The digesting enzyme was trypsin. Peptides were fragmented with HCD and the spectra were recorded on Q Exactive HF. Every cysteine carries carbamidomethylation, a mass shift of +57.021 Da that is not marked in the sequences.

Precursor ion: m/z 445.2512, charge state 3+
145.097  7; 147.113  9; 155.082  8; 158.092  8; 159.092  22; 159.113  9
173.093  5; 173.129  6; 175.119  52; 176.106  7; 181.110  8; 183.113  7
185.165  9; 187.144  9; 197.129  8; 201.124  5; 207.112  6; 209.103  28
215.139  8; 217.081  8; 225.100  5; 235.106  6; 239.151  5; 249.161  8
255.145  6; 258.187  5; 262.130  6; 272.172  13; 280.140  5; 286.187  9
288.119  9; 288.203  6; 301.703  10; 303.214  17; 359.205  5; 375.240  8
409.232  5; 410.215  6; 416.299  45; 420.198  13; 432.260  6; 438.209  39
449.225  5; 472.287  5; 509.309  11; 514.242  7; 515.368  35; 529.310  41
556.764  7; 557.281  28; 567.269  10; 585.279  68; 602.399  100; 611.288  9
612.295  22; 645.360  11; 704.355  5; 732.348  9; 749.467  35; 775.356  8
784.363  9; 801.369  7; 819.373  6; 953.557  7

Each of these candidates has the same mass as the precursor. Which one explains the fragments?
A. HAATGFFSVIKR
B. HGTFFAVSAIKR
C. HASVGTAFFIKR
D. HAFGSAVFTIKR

Answer: A, HAATGFFSVIKR. For the b and y ions, the match counts are 16 for A, 3 for B, 4 for C and 4 for D.

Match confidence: 0.99
Fragment matches:
y5 602.399
b6 585.279
y1 175.119
y3 416.299
b5 438.209
y4 515.368
y6 749.467
b2 209.103
a6 557.281
y2 303.214
b5-H2O 420.198
y5²⁺ 301.703
b6-H2O 567.269
b7 732.348
y2-NH3 286.187
a2 181.110
y1-NH3 158.092
y6²⁺ 375.240
int AT-H2O 155.082
int AT-CO 145.097
b8-H2O 801.369
y8 953.557
int FS-CO 207.112
b3-H2O 262.130
int FS 235.106
b8 819.373
a5 410.215
int AT 173.093
a7 704.355
b3 280.140
y4²⁺ 258.187